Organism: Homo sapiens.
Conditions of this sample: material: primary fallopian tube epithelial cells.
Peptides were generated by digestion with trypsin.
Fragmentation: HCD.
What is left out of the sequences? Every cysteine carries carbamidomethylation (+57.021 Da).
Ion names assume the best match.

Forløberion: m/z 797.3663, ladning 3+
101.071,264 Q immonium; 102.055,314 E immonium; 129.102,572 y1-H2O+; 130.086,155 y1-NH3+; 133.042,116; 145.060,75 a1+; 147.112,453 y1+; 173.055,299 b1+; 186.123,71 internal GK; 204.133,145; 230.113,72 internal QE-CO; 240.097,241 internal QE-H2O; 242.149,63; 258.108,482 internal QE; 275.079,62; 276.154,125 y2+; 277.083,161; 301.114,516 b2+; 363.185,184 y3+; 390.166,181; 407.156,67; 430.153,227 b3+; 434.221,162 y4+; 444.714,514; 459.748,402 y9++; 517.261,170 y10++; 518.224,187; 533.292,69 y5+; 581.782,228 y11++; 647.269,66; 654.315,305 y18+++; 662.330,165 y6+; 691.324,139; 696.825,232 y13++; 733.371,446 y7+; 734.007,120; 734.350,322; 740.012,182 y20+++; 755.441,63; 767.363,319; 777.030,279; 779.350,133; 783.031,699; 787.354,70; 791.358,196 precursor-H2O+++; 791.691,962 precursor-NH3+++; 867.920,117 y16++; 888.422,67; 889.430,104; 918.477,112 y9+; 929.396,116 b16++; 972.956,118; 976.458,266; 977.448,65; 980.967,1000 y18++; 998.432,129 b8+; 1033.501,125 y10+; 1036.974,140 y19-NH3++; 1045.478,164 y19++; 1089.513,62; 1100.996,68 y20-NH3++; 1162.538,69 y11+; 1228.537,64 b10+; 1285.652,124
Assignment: [Carbamyl]-EQEPEKVDTEEDGKAEVASEK
Probability correct: 0.99
Modified residues: carbamylation on the N-terminus
Theoretical neutral mass: 2389.0769 Da
Error: +0.1 ppm
Source protein: A-kinase anchor protein 12 (AKAP12, Q02952)
Protein positions: 329-349
Protein's organism: Homo sapiens